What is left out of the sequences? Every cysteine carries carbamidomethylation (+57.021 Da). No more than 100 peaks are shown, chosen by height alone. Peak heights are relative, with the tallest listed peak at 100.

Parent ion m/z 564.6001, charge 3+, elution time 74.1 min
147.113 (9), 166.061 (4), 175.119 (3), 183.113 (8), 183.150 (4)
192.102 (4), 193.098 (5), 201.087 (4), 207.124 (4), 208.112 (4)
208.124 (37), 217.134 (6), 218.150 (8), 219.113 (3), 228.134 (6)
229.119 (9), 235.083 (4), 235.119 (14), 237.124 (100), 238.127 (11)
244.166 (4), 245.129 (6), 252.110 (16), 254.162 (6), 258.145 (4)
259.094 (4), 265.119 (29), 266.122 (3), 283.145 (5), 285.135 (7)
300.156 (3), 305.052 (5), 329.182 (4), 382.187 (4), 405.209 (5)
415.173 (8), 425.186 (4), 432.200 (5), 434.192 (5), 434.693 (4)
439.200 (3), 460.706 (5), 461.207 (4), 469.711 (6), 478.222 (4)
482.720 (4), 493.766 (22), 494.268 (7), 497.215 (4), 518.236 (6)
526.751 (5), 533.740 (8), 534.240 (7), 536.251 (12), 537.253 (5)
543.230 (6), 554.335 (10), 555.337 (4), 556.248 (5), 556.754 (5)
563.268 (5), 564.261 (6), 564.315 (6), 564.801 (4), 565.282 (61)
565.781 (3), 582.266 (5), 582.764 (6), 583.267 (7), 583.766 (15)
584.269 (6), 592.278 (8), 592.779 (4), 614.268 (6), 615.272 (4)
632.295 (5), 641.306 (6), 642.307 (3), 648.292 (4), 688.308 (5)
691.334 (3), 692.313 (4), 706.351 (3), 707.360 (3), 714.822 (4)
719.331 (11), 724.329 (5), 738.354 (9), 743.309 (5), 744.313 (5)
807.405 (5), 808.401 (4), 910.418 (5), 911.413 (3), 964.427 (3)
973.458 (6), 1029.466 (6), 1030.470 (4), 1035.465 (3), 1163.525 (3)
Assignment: TYFPHFDVSHGSAQV
ID confidence: 40%
Close rivals: other 60%
Assigned peaks:
mz,ion
592.278,y11^2
265.119,b2
688.308,b12^2
228.134,y2-18
229.119,y2-17
300.156,y3-17
1029.466,y10-17
583.267,y11-18^2
583.766,y11-17^2
632.295,y12-17^2
714.822,b13-18^2
237.124,a2
382.187,internal-FPH
497.215,internal-PHFD
238.127,a2+i
266.122,b2+i
584.269,y11-17^2+i
592.779,y11^2+i
1030.470,y10-17+i

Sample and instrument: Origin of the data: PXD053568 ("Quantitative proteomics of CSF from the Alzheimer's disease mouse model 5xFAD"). This sample is of Mus musculus origin. The study tests how amyloid pathology in the 5xFAD Alzheimer's disease mouse model changes the cerebrospinal fluid proteome, using an improved CSF collection method. CSF from 7-month-old 5xFAD mice and wild-type littermates (n = 5 each) was analysed by label-free LC-MS/MS with both data-dependent and data-independent acquisition. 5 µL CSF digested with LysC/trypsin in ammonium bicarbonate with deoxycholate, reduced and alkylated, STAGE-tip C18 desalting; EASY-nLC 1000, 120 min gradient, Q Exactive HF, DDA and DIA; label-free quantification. Experimental condition: material: cerebrospinal fluid. Proteolytic enzyme: trypsin. The peptide ions were fragmented by HCD; the mass spectrometer was Q Exactive HF.